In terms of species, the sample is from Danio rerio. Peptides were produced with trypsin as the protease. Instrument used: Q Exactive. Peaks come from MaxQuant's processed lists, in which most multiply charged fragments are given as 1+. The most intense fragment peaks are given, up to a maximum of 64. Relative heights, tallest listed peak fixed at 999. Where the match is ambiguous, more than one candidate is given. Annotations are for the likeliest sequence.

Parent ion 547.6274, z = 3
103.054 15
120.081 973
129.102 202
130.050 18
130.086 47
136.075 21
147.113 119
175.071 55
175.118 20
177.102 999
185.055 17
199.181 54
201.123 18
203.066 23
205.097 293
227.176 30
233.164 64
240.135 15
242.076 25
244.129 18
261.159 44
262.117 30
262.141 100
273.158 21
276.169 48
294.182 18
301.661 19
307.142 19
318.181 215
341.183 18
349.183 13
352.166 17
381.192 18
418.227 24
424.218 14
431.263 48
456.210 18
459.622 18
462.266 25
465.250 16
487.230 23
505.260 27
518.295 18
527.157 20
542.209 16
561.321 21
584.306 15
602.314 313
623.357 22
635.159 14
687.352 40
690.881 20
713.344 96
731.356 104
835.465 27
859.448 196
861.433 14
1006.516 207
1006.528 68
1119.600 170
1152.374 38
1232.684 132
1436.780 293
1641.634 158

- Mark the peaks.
  120.081	imm F
129.102	y(1)-H2O
130.086	y(1)-NH3
147.113	y(1)
177.102	a(2)
199.181	int. IL-CO
205.097	b(2)
227.176	int. IL
233.164	int. FI-CO
244.129	y(2)-H2O
261.159	int. FI
262.117	b(3)
262.141	y(2)
276.169	int. FK
301.661	y(6)²⁺
318.181	int. GFI
341.183	int. PSGV
352.166	int. FGF
418.227	y(4)
431.263	int. GFIL
456.210	int. PSGVD
465.250	int. FGFI
505.260	y(5)
518.295	int. LFKE
584.306	y(6)-H2O
602.314	y(6)
713.344	y(7)-H2O
731.356	y(7)
859.448	y(8)
1006.516	y(9)
1119.600	y(10)
1232.684	y(11)
1436.780	y(13)

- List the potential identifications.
  GFGFILFKEPSGVDK
Conf.: 99%
Could also be: none close

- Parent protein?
  Heterogeneous nuclear ribonucleoprotein A/B (hnrnpaba, Q6NYU8), residues 111 to 125.

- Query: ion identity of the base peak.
  The peak at m/z 177.102 is assigned to a(2), which represents the first 2 residues (GF), charge 1+, minus CO.

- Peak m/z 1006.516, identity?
  Ion: y(9). m/z: 1006.516. Corresponds to the last 9 residues (FKEPSGVDK), charge 1+.

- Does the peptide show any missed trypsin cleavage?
  After K8; 1 in total.